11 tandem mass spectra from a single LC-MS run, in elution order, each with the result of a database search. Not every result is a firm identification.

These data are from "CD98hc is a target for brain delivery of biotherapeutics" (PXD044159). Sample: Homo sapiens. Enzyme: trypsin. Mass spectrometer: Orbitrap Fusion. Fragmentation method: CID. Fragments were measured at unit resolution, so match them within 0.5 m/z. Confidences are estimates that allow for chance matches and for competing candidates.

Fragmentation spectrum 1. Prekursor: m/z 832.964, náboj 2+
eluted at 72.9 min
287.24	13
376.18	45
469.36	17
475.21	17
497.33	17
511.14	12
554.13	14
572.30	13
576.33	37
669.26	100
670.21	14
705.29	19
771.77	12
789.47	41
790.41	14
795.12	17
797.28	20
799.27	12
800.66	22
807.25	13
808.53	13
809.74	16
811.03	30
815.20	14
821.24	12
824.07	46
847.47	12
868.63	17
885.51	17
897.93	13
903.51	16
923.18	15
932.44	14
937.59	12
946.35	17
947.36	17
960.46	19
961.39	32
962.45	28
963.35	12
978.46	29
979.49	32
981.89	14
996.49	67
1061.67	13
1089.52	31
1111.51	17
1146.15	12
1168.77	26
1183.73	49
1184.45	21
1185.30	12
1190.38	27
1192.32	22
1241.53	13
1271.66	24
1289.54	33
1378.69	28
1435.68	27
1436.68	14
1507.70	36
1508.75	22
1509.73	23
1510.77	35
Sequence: [+229.1629]-GPLGDQYQ[+0.9840]TVK[+229.1629] - very strong
Marked peaks: 376.18 y1+; 475.21 y2+; 576.33 y3+; 705.29 y4+; 996.49 y6+; 1111.51 y7+; 1378.69 y10+; 287.24 b1+; 497.33 b3+; 669.26 b5+; 797.28 b6+; 960.46 b7+; 1089.52 b8+; 1190.38 b9+; 1289.54 b10+; 978.46 y6-H2O+; 979.49 y6-NH3+; 1271.66 b10-H2O+; 469.36 a3+; 932.44 a7+; 824.07 precursor-H2O++; 670.21 b5+ iso1

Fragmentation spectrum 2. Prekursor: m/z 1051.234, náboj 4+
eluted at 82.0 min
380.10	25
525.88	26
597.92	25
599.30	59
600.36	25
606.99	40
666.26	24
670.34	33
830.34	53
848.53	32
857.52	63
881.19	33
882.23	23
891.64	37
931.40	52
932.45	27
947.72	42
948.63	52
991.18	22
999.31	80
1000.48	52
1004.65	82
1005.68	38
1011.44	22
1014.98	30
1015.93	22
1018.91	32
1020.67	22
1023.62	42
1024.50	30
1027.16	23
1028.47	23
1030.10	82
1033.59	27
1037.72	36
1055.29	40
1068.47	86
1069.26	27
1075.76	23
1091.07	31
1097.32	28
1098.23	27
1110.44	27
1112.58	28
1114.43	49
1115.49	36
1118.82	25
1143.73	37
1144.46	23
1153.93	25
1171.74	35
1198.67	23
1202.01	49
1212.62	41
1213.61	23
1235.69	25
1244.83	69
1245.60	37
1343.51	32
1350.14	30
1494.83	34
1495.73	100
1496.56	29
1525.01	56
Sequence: [+229.1629]-SGYEFADDRHTC[+57.0215]ILITPPANPC[+57.0215]EDGSHTC[+57.0215]APAGQAR selected as M+1 - moderate; alternatively [+229.1629]-SGYEFADDRHTC[+57.0215]ILITPPAN[+0.9840]PC[+57.0215]EDGSHTC[+57.0215]APAGQAR - very weak
A deamidated peptide is hard to tell from a heavier isotope of the unmodified one.
Marked peaks (best match): 599.30 y6+; 670.34 y7+; 830.34 y8+; 931.40 y9+; 1068.47 y10+; 1212.62 y12+; 606.99 y12++; 857.52 y16++; 1097.32 y21++; 1153.93 y22++; 1030.10 y28+++; 666.26 b4+; 999.31 b7+; 1114.43 b8+; 891.64 b13++; 1004.65 b15++; 1244.83 b20++; 1091.07 b27+++; 1235.69 b20-H2O++; 600.36 y6+ iso1; 932.45 y9+ iso1; 1000.48 b7+ iso1; 1115.49 b8+ iso1; 1213.61 y12+ iso1

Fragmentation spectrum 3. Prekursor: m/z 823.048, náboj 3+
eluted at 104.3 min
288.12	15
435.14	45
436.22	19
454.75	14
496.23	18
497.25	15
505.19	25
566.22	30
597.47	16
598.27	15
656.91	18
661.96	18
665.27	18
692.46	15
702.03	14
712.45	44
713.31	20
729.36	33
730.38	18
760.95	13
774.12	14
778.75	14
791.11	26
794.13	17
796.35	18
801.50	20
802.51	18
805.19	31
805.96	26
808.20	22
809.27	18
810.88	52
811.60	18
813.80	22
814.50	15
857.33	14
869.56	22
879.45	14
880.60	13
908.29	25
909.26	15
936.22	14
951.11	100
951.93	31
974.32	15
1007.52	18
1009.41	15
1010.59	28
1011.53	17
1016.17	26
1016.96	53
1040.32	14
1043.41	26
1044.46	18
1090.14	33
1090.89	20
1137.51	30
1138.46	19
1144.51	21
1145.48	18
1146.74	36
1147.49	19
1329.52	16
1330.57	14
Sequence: [+229.1629]-DMGEM[+15.9949]VTQGQTDAQYMFLR selected as M+1 - strong
Marked peaks: 288.12 y2+; 435.14 y3+; 566.22 y4+; 857.33 y6+; 1043.41 y8+; 1144.51 y9+; 1329.52 y11+; 665.27 y11++; 908.29 b6+; 1009.41 b7+; 661.96 b10++; 712.45 b11++; 805.19 b13++; 869.56 b14++; 951.11 b15++; 1090.14 b17++; 1146.74 b18++; 760.95 b12-H2O++; 796.35 b13-H2O++; 1007.52 b16-H2O++; 505.19 a3+; 729.36 y5+ or y12++; 1137.51 b8+ or b18-H2O++; 909.26 b6+ iso1; 1044.46 y8+ iso1; 1145.48 y9+ iso1; 1330.57 y11+ iso1

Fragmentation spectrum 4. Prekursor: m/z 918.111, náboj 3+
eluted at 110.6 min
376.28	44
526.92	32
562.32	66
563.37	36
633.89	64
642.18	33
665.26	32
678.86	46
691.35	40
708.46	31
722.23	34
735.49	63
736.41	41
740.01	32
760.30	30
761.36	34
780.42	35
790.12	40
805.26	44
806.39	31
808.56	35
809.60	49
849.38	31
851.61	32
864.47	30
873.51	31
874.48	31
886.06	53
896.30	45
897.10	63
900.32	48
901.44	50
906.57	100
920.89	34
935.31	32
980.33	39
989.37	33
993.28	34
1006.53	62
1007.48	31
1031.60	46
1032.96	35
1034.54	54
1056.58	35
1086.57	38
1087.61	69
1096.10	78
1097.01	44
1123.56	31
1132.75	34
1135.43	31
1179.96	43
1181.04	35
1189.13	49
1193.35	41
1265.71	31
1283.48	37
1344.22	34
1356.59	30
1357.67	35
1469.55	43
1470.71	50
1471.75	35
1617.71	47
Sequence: [+229.1629]-SESNLSSVC[+57.0215]YIFESNN[+0.9840]EGEK[+229.1629] - weak; alternatively [+229.1629]-SESN[+0.9840]LSSVC[+57.0215]YIFESNNEGEK[+229.1629] - very weak; alternatively [+229.1629]-SESNLSSVC[+57.0215]YIFESN[+0.9840]NEGEK[+229.1629] - very weak
The doubt is over which residue is modified.
Marked peaks (best match): 376.28 y1+; 562.32 y3+; 691.35 y4+; 1283.48 y9+; 780.42 y11++; 760.30 b5+; 1356.59 b10+; 678.86 b10++; 1469.55 b11+; 735.49 b11++; 873.51 b13++; 1031.60 b16++; 1096.10 b17++; 1189.13 b19++

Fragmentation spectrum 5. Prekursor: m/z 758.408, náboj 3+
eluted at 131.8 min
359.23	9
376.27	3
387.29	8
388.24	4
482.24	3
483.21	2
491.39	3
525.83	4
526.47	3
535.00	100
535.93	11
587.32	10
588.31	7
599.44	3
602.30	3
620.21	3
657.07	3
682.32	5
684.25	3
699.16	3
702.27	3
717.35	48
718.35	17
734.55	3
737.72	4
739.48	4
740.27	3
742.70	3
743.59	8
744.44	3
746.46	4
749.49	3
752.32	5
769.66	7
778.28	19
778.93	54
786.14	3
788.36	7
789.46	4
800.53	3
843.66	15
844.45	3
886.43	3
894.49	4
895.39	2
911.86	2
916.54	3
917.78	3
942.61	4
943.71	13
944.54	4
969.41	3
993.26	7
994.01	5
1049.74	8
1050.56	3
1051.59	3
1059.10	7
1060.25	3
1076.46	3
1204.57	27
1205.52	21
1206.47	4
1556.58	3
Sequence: [+229.1629]-GTITDAPGFDPLRDAEVLR selected as M+1 - strong
Marked peaks: 387.29 y3+; 587.32 y5+; 702.27 y6+; 535.00 y9++; 778.28 y14++; 886.43 y16++; 602.30 b4+; 717.35 b5+; 359.23 b5++; 788.36 b6+; 942.61 b8+; 1204.57 b10+; 786.14 b13++; 843.66 b14++; 943.71 b16++; 1049.74 b18++; 684.25 y6-H2O+; 1051.59 y9-NH3+; 525.83 y9-H2O++; 718.35 b5+ iso1; 789.46 b6+ iso1; 1205.52 b10+ iso1

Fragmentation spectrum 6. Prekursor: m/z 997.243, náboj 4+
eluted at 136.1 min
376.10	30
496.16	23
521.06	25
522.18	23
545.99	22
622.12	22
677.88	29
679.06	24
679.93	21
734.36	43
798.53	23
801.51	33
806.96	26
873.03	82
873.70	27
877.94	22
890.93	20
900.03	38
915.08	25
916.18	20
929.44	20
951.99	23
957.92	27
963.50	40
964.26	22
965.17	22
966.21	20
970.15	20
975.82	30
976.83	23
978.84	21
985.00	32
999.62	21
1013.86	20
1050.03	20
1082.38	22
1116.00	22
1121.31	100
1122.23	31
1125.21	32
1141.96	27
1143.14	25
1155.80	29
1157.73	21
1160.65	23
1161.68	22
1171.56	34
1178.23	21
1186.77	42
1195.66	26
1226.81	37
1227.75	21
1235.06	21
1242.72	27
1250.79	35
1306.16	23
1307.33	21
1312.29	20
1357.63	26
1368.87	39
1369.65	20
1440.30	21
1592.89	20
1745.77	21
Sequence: [+229.1629]-EVDPSTGELQSLQMPESEGPSSLDPSQEGPTGLK[+229.1629] selected as M+1 - weak; alternatively [+229.1629]-EVDPSTGELQ[+0.9840]SLQMPESEGPSSLDPSQEGPTGLK[+229.1629] - very weak; alternatively [+229.1629]-EVDPSTGELQSLQ[+0.9840]MPESEGPSSLDPSQEGPTGLK[+229.1629] - very weak
Marked peaks (best match): 376.10 y1+; 801.51 y6+; 1242.72 y10+; 622.12 y10++; 1357.63 y11+; 900.03 y16++; 1121.31 y20++; 1186.77 y21++; 1250.79 y22++; 1157.73 b9+; 873.03 b14++; 1592.89 b28++

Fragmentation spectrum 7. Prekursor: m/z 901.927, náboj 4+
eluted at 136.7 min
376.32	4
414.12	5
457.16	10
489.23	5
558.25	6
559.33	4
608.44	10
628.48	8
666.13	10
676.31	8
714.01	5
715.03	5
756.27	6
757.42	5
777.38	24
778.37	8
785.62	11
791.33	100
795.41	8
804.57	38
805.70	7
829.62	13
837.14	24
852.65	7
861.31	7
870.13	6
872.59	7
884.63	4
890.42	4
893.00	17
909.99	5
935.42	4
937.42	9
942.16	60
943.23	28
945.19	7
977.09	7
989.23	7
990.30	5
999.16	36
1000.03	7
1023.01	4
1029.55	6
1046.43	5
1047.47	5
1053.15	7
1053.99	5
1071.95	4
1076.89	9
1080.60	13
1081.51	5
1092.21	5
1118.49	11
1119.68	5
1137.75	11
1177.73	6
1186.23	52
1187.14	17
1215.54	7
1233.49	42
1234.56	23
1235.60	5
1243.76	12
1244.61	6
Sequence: [+229.1629]-AIFDTPDEDPNYNPLPEERPGGFAWGEGQR selected as M+1 - strong
Marked peaks: 489.23 y4+; 837.14 y15++; 942.16 y17++; 999.16 y18++; 1080.60 y19++; 1137.75 y20++; 1186.23 y21++; 791.33 y21+++; 1243.76 y22++; 829.62 y22+++; 414.12 b2+; 676.31 b4+; 777.38 b5+; 1118.49 b8+; 1233.49 b9+; 804.57 b12++; 1046.43 y10-H2O+; 1215.54 b9-H2O+; 778.37 b5+ iso1; 1119.68 b8+ iso1; 1234.56 b9+ iso1

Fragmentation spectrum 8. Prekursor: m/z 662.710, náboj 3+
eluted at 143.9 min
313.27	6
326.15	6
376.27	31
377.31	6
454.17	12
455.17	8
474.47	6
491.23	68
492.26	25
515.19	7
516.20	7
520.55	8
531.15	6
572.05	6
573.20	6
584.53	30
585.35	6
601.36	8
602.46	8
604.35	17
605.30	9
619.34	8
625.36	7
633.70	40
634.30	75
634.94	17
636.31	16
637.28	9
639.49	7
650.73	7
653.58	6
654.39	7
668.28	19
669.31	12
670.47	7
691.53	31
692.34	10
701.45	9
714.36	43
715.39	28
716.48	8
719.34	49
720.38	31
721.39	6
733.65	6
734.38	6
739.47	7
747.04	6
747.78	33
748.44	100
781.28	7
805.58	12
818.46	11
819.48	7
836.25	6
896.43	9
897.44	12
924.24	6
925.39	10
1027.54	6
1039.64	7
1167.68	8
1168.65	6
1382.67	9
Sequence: [+229.1629]-IEEIPLDQVDIDK[+229.1629] selected as M+1 - strong
Marked peaks: 376.27 y1+; 491.23 y2+; 604.35 y3+; 719.34 y4+; 818.46 y5+; 531.15 y7++; 636.31 y9++; 601.36 b3+; 714.36 b4+; 1039.64 b7+; 520.55 b7++; 1167.68 b8+; 584.53 b8++; 634.30 b9++; 691.53 b10++; 747.78 b11++; 805.58 b12++; 701.45 y4-H2O+; 377.31 y1+ iso1; 492.26 y2+ iso1; 605.30 y3+ iso1; 819.48 y5+ iso1; 1168.65 b8+ iso1

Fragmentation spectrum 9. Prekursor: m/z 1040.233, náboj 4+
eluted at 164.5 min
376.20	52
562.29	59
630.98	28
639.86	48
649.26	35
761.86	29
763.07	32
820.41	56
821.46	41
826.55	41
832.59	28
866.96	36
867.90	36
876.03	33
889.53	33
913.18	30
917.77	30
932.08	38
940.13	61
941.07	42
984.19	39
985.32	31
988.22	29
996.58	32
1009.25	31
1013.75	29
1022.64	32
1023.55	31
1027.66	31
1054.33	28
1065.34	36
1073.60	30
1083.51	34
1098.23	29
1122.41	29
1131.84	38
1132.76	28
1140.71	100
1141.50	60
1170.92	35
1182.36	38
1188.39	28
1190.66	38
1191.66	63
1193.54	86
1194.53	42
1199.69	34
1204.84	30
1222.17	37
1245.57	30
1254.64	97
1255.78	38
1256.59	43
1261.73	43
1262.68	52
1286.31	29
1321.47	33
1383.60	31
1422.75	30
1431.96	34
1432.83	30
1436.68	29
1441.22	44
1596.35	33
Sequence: VC[+57.0215]GLC[+57.0215]GNFDGIQNNDLTSSNLQVEEDPVDFGNSWK[+229.1629] - strong
Marked peaks: 376.20 y1+; 562.29 y2+; 649.26 y3+; 820.41 y5+; 761.86 y11++; 826.55 y12++; 1193.54 b11+; 1321.47 b12+; 1204.84 b22++; 1383.60 b25++; 1596.35 b29++; 940.13 b17++ or y14++; 1140.71 y18++ or b21++; 1194.53 b11+ iso1

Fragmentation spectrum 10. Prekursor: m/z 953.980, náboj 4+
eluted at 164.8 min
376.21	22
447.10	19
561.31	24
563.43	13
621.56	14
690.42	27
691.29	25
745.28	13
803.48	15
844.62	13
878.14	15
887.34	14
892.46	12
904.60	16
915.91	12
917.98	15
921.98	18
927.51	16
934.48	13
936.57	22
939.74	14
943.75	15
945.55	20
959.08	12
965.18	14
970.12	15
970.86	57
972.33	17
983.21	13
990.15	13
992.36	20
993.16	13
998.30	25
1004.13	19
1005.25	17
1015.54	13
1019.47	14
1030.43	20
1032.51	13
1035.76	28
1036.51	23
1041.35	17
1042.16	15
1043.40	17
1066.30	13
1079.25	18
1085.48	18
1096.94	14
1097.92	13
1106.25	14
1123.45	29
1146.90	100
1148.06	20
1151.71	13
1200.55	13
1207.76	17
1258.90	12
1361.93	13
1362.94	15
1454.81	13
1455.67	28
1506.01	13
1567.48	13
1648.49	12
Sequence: [+229.1629]-EEQEVQATLESEEVDLN[+0.9840]AGLHGNWTLENAK[+229.1629] - weak; alternatively [+229.1629]-EEQEVQATLESEEVDLNAGLHGN[+0.9840]WTLENAK[+229.1629] - very weak; alternatively [+229.1629]-EEQEVQATLESEEVDLNAGLHGNWTLENAK[+229.1629] selected as M+1 - very weak
Marked peaks (best match): 376.21 y1+; 447.10 y2+; 561.31 y3+; 690.42 y4+; 803.48 y5+; 904.60 y6+; 878.14 y14++; 934.48 y15++; 992.36 y16++; 1041.35 y17++; 1106.25 y18++; 745.28 b4+; 972.33 b6+; 1043.40 b7+; 1030.43 b16++; 1123.45 b18++; 1151.71 b19++; 1506.01 b25++; 1455.67 b11-H2O+ or b24++

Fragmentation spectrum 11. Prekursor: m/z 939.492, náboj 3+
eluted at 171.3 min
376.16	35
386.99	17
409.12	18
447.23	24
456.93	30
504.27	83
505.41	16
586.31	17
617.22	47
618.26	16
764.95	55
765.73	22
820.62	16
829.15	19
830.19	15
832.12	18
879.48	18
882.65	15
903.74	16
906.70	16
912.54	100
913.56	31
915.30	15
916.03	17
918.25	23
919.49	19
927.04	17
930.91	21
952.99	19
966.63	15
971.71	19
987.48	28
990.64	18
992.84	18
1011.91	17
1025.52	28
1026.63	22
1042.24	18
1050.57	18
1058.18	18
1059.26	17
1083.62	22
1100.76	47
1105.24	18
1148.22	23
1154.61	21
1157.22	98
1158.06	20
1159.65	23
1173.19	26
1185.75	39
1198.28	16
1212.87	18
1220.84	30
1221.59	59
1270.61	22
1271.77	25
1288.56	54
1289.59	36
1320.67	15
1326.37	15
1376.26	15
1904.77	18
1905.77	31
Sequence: SILIDESTQATEPEC[+57.0215]MVPVVLGAK[+229.1629] - strong
Marked peaks: 376.16 y1+; 447.23 y2+; 504.27 y3+; 617.22 y4+; 912.54 y7+; 456.93 y7++; 764.95 y12++; 915.30 y15++; 987.48 b9+; 1159.65 b11+; 1288.56 b12+; 903.74 b16++; 1904.77 b17+; 952.99 b17++; 1100.76 b20++; 1157.22 b21++; 1185.75 b22++; 1221.59 b23++; 820.62 y13-H2O++; 1148.22 b21-H2O++; 505.41 y3+ iso1; 618.26 y4+ iso1; 913.56 y7+ iso1; 1289.59 b12+ iso1